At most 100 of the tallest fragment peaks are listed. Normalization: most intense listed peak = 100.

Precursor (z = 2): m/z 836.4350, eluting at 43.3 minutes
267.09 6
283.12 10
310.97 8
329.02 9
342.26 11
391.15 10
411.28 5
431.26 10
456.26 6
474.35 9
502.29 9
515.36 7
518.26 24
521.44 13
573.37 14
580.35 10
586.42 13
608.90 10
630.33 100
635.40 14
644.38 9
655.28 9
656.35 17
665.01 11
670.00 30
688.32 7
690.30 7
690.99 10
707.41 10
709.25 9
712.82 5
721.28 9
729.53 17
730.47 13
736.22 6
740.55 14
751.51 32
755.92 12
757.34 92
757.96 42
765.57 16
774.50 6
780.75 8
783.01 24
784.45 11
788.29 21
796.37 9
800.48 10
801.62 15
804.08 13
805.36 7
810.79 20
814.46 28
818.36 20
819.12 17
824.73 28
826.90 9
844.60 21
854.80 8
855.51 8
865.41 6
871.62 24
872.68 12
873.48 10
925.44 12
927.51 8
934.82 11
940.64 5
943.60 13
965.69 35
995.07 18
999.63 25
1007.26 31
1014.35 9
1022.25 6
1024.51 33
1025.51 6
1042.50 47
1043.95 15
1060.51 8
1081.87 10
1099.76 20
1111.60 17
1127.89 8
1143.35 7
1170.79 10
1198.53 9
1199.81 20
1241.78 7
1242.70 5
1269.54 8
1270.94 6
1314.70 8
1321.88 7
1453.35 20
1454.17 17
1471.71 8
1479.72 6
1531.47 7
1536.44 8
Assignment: GTPFAAQQAAVGAANAAR - secure
Modifications: none
Molecular formula: C71H114N24O23
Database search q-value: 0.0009
Precursor neutral mass: 1670.855 Da
Peak identities: {"y4": 431.26, "y5": 502.29, "y6": 573.37, "y7": 630.33, "y8": 729.53, "y9": 800.48, "y10": 871.62, "y11": 999.63, "y13": 1198.53, "y14²⁺": 635.40, "y16²⁺": 757.34, "b5": 474.35, "b8": 801.62, "b10": 943.60, "b11": 1042.50, "b12": 1099.76, "b13": 1170.79, "b14": 1241.78, "b5-H2O": 456.26, "b7-H2O": 655.28, "b7-NH3": 656.35, "b8-NH3": 784.45, "b9-NH3": 855.51, "b10-H2O": 925.44, "b11-H2O": 1024.51, "b17-H2O": 1479.72, "y10 iso1": 872.68, "b14 iso1": 1242.70}

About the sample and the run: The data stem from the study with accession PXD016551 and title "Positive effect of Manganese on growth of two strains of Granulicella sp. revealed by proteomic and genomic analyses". This sample is of Granulicella sp. origin. Recorded for this sample: strain: WH15; genome: CP042596; material: cells (cytosolic protein extract); time: day 4 of growth; medium: PSYL5 medium. The enzyme used for digestion was trypsin. The peptide ions were fragmented by CID; the mass spectrometer was LTQ Orbitrap Velos. Low-resolution MS/MS; allow 0.5 m/z on fragment masses.